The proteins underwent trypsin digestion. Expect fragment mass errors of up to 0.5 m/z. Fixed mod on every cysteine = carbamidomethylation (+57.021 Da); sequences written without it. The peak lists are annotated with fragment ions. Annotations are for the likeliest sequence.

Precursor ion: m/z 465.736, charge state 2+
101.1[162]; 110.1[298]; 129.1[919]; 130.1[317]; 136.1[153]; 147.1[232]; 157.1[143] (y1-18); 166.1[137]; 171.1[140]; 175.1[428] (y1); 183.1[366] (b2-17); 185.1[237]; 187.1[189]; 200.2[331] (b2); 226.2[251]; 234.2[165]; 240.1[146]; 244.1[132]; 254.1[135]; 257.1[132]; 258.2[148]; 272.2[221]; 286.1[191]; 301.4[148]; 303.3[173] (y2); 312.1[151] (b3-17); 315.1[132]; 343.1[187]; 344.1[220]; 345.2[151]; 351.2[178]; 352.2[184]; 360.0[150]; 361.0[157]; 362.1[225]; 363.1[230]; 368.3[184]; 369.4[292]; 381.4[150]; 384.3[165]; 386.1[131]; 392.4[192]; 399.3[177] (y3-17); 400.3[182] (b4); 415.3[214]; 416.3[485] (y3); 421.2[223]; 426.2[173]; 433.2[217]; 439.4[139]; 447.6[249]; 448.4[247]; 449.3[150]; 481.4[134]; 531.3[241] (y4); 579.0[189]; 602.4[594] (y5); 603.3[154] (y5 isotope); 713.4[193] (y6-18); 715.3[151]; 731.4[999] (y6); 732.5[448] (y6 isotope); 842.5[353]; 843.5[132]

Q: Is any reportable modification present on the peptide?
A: Modifications to report: none.

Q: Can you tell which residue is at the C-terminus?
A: Arginine, R.

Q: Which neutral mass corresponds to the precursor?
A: Applying (m/z − 1.00728) × 2 yields 929.457 Da.

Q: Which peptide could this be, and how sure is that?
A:
1. AQEADLQR | 99%

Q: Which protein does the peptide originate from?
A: Zinc finger CCCH-type with G patch domain-containing protein (Zgpat, Q8VDM1), residues 490 to 497.